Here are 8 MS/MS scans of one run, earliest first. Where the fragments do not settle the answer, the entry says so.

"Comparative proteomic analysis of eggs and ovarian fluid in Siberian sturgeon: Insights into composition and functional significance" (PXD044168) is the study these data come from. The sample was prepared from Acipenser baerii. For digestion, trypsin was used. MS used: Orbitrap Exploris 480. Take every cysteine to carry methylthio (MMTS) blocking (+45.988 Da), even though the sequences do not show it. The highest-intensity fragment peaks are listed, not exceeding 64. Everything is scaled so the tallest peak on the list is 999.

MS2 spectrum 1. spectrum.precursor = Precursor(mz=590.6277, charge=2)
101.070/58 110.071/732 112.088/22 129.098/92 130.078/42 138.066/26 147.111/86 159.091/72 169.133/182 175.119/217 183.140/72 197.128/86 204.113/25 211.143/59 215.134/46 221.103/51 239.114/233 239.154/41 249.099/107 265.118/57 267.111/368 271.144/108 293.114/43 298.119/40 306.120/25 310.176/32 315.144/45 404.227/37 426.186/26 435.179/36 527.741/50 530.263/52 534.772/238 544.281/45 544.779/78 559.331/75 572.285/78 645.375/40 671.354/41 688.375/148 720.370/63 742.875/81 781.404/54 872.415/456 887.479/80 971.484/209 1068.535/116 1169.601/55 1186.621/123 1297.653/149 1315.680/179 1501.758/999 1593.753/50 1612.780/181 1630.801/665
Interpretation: unidentified

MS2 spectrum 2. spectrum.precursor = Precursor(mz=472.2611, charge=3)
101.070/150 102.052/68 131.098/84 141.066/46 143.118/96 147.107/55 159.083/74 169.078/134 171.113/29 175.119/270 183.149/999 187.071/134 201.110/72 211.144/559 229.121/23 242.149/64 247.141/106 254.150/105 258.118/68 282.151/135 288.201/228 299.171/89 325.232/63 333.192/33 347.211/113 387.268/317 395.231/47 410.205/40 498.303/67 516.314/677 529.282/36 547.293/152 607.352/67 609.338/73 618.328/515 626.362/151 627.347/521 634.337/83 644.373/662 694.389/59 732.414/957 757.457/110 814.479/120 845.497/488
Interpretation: no confident match

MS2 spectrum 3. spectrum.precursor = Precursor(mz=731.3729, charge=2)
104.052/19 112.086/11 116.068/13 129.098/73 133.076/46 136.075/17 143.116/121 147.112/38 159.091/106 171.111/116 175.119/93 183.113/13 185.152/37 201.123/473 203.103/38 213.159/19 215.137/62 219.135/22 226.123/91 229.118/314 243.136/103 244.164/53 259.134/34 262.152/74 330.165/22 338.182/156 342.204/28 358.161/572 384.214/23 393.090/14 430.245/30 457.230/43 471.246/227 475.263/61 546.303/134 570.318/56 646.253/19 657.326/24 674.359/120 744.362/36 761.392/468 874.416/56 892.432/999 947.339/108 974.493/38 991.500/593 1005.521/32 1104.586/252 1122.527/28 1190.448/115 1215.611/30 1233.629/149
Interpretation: DIELVMSQANVSR
Confidence: 0.99
Fragment assignments: y1 (175.119) | y2 (262.152) | y4 (475.263) | y5 (546.303) | y6 (674.359) | y7 (761.392) | y8 (892.432) | y9 (991.500) | y10 (1104.586) | y11 (1233.629) | b2 (229.118) | b3 (358.161) | b4 (471.246) | b5 (570.318) | y7-NH3 (744.362) | y8-H2O (874.416) | y11-H2O (1215.611) | a2 (201.123) | a3 (330.165) | LV internal (213.159) | IE-CO internal (215.137) | IE internal (243.136) | ELV internal (342.204) | imm M (104.052) | imm R-NH3 (112.086)

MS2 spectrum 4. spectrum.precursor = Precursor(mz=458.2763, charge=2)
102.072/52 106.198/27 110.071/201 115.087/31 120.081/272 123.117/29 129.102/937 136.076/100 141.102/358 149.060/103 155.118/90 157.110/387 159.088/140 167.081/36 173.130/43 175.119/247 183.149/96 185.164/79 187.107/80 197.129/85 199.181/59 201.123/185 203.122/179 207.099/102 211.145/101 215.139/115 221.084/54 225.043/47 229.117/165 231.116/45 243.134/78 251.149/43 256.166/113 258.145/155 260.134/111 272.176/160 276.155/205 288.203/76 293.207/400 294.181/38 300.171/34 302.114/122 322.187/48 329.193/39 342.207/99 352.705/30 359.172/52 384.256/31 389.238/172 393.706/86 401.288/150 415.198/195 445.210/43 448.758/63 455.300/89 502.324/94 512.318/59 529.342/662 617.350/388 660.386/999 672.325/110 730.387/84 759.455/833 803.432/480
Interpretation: GVVMQLLR
Confidence: 0.95
Fragment assignments: y1 (175.119) | y2 (288.203) | y3 (401.288) | y4 (529.342) | y5 (660.386) | y6 (759.455) | b3 (256.166) | y1-H2O (157.110) | y3-NH3 (384.256) | y4-NH3 (512.318) | y5-NH3++ (322.187) | a2 (129.102)

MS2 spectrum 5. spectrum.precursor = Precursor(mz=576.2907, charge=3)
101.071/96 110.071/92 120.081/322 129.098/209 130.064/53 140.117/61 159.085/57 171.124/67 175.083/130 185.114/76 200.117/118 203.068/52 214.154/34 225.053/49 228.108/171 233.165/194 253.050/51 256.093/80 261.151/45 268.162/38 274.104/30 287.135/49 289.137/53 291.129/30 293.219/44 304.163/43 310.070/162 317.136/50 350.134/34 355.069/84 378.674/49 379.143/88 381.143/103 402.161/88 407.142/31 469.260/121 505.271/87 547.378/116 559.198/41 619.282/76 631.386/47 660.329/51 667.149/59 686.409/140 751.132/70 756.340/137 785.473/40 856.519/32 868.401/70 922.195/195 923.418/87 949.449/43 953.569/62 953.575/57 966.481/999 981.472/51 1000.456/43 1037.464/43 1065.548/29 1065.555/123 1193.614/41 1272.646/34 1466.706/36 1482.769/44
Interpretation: IFDSAQVPIHWEER
Confidence: 0.95
Fragment assignments: y2 (304.163) | y4 (619.282) | y5 (756.340) | y5++ (378.674) | y7 (966.481) | y8 (1065.548) | y9 (1193.614) | y12 (1466.706) | y2-NH3 (287.135) | y7-NH3 (949.449) | a2 (233.165) | DSA-H2O internal (256.093) | DSA internal (274.104) | FDS internal (350.134) | DSAQ internal (402.161) | imm Q (101.071) | imm H (110.071) | imm F (120.081)

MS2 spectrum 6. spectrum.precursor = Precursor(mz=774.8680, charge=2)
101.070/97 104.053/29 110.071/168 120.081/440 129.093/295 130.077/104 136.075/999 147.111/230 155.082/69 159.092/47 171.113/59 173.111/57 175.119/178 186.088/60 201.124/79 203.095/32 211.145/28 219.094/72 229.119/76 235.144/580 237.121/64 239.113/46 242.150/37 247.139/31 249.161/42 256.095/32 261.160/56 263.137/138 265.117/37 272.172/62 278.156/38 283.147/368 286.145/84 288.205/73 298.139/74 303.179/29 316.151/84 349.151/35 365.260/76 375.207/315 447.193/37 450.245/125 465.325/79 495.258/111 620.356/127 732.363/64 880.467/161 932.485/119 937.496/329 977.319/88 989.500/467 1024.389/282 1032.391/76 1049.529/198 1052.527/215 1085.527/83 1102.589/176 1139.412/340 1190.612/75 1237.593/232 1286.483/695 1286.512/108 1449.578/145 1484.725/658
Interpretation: no reliable match

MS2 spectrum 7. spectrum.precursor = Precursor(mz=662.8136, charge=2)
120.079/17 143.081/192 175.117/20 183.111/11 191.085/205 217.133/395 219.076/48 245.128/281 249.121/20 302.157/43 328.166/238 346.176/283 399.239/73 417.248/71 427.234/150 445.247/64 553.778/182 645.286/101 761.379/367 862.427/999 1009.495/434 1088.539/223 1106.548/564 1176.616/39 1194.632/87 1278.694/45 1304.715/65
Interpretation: SMPFTVPLQCR
Confidence: 0.95
Fragment assignments: y1 (175.117) | y6 (761.379) | y7 (862.427) | y8 (1009.495) | y9 (1106.548) | y9++ (553.778) | y5-NH3 (645.286) | y9-H2O (1088.539) | a2 (191.085) | PF-CO internal (217.133) | PF internal (245.128) | FT internal (249.121) | PFT-H2O internal (328.166) | PFT internal (346.176) | PFTV internal (445.247) | imm F (120.079)

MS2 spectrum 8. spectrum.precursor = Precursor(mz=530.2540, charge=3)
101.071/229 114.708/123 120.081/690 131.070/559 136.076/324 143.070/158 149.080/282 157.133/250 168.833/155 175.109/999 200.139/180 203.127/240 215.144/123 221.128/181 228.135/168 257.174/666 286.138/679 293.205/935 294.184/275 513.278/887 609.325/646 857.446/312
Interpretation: no reliable match